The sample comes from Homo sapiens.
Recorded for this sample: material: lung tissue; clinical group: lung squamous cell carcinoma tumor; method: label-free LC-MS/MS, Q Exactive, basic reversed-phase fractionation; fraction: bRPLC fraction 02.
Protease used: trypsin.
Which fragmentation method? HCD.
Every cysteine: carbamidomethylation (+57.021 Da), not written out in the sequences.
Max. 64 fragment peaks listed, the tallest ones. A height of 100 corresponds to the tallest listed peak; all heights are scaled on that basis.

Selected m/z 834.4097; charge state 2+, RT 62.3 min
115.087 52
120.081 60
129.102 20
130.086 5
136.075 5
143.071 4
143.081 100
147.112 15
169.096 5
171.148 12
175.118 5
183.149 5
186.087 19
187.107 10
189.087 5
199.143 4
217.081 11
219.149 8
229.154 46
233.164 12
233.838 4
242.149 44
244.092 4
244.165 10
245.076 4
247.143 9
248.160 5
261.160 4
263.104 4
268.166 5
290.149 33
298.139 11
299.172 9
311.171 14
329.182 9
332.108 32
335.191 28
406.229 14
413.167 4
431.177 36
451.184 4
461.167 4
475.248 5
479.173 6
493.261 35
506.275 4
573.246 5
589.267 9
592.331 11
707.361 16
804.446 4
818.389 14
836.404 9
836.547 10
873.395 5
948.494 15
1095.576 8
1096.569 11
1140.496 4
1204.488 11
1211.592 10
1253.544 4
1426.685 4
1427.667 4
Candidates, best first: {"(carb)-VVSEDFLQDVSASTK": 0.99}
Modified residues: carbamylation on the N-terminus
Elemental formula: C71H114N18O28
Calculated mass: 1666.8050 Da
Cleavages seen: 12 of 14
Source protein: Poly [ADP-ribose] polymerase 1 (PARP1, P09874)
Protein's organism: Homo sapiens
Residues the ladder does not order: E4-D5, L7-Q8
Fragment matches:
* 115.087 = a1
* 120.081 = F immonium
* 129.102 = y1-H2O
* 130.086 = y1-NH3
* 143.081 = b1
* 147.112 = y1
* 169.096 = internal-VS-H2O
* 187.107 = internal-VS
* 189.087 = internal-ST
* 217.081 = internal-SE
* 233.164 = internal-FL-CO
* 242.149 = b2
* 244.092 = internal-QD
* 245.076 = internal-ED
* 248.160 = y2
* 261.160 = internal-FL
* 263.104 = internal-DF
* 311.171 = b3-H2O
* 329.182 = b3
* 332.108 = internal-SED
* 335.191 = y3
* 406.229 = y4
* 431.177 = internal-VSED
* 475.248 = y5-H2O
* 479.173 = internal-SEDF
* 493.261 = y5
* 573.246 = b5
* 592.331 = y6
* 707.361 = y7
* 818.389 = y8-NH3
* 948.494 = y9
* 1095.576 = y10
* 1426.685 = y13